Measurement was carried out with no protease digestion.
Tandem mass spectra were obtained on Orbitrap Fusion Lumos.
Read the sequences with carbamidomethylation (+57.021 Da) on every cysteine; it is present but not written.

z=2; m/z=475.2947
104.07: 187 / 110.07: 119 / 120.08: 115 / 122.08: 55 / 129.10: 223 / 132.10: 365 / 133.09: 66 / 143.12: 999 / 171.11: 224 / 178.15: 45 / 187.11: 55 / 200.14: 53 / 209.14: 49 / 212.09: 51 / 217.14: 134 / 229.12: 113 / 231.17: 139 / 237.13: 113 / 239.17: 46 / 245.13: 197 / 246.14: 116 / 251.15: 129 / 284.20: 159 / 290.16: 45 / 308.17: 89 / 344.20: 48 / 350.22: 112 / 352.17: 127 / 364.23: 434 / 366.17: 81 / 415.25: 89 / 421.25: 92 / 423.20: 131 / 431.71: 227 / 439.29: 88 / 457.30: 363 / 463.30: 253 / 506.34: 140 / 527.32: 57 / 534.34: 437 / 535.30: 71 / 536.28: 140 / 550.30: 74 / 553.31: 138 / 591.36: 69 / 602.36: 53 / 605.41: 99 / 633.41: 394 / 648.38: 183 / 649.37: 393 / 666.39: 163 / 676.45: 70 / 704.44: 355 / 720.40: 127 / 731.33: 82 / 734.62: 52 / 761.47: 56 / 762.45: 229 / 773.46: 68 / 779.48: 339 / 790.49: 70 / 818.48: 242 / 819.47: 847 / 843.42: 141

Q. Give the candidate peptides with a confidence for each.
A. GLLLHVANL [firm]

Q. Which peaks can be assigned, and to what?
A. 110.07 (immonium H) | 132.10 (y1) | 143.12 (a2) | 171.11 (b2) | 209.14 (internal-HV-CO) | 229.12 (y2-NH3) | 237.13 (internal-HV) | 246.14 (y2) | 251.15 (internal-LH) | 284.20 (b3) | 308.17 (internal-HVA) | 350.22 (internal-LHV) | 364.23 (internal-LLH) | 421.25 (internal-LHVA) | 463.30 (internal-LLHV) | 506.34 (a5) | 534.34 (b5) | 536.28 (y5-NH3) | 553.31 (y5) | 605.41 (a6) | 633.41 (b6) | 649.37 (y6-NH3) | 666.39 (y6) | 676.45 (a7) | 704.44 (b7) | 762.45 (y7-NH3) | 779.48 (y7) | 790.49 (a8) | 818.48 (b8)